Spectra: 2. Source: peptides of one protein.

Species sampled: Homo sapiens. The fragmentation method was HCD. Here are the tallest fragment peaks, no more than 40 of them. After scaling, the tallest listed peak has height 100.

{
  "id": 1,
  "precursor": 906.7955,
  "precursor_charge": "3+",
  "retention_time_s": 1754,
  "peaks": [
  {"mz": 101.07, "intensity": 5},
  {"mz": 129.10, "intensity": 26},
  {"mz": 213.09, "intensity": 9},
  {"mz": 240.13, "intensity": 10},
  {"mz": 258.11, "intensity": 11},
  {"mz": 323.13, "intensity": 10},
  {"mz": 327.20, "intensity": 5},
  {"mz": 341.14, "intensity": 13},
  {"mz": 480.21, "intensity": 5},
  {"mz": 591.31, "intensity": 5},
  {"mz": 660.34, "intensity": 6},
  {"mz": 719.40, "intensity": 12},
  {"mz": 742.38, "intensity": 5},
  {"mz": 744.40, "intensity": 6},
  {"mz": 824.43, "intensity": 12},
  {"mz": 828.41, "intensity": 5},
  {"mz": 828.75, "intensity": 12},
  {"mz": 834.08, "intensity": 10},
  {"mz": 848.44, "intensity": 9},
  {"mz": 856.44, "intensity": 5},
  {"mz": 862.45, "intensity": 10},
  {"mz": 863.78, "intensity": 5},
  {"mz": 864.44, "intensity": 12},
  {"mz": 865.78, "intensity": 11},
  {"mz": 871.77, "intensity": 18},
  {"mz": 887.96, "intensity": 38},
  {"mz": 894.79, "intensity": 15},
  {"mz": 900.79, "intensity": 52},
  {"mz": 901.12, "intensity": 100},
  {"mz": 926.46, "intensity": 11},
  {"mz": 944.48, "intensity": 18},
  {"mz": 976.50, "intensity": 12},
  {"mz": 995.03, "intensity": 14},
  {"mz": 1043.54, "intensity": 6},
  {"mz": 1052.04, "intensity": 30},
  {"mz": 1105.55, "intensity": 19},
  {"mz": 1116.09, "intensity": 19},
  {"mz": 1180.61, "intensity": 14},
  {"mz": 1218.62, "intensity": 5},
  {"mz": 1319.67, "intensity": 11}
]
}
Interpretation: ETQEKNTLPTKETIEQEKRSEIS, 99%
Fragment ions: [(591.31, "y5+"), (719.40, "y6+"), (848.44, "y7+"), (976.50, "y8+"), (1105.55, "y9+"), (1218.62, "y10+"), (1319.67, "y11+"), (660.34, "y11++"), (887.96, "y15++"), (995.03, "y17++"), (1052.04, "y18++"), (1116.09, "y19++"), (1180.61, "y20++"), (863.78, "y22+++"), (944.48, "b8+"), (1043.54, "y18-NH3++"), (213.09, "b2-H2O+"), (341.14, "b3-H2O+"), (926.46, "b8-H2O+"), (742.38, "b13-NH3++"), (900.79, "parent-H2O+++"), (901.12, "parent-NH3+++"), (258.11, "int QE"), (327.20, "int PTK"), (101.07, "imm Q")]

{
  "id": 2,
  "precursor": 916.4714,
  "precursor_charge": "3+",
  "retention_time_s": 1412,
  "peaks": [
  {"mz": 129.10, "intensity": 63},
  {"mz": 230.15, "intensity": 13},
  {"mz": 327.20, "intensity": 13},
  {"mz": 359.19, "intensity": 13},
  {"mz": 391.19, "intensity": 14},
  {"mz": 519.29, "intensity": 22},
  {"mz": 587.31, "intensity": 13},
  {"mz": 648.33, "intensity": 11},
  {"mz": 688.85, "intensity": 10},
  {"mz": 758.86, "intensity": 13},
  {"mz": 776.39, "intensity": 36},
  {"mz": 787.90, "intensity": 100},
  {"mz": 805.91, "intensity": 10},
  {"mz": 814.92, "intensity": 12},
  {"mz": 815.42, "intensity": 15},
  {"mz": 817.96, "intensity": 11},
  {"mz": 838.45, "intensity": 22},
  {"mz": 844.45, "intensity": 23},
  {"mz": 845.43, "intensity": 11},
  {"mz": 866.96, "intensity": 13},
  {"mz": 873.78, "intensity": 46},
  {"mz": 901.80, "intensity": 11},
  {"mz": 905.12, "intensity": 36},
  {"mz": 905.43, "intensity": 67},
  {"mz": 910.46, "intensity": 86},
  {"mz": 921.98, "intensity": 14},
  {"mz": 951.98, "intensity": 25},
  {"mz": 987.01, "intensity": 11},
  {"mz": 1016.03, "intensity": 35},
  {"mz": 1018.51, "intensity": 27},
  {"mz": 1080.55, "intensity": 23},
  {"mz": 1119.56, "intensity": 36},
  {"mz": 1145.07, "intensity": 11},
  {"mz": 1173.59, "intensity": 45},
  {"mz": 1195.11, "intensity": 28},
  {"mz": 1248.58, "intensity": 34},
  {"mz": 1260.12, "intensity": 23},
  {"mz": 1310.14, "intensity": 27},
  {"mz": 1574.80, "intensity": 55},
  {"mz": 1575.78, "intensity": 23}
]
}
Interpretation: KTETQEKNTLPTKETIEQEKRSE, 99%
Fragment ions: [(391.19, "y3+"), (519.29, "y4+"), (648.33, "y5+"), (776.39, "y6+"), (905.43, "y7+"), (1018.51, "y8+"), (1119.56, "y9+"), (1248.58, "y10+"), (688.85, "y11++"), (1574.80, "y13+"), (787.90, "y13++"), (844.45, "y14++"), (951.98, "y16++"), (1016.03, "y17++"), (1080.55, "y18++"), (1195.11, "y20++"), (1310.14, "y22++"), (230.15, "b2+"), (359.19, "b3+"), (845.43, "b7+"), (1173.59, "b10+"), (587.31, "b10++"), (814.92, "b14++"), (921.98, "b16++"), (805.91, "b14-H2O++"), (910.46, "parent-H2O+++"), (327.20, "int PTK"), (815.42, "b14++ iso1")]

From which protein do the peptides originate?
Thymosin beta-10 (TMSB10, P63313).

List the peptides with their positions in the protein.
KTETQEKNTLPTKETIEQEKRSE (20-42), ETQEKNTLPTKETIEQEKRSEIS (22-44).

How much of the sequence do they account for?
25 of 44 residues (57%).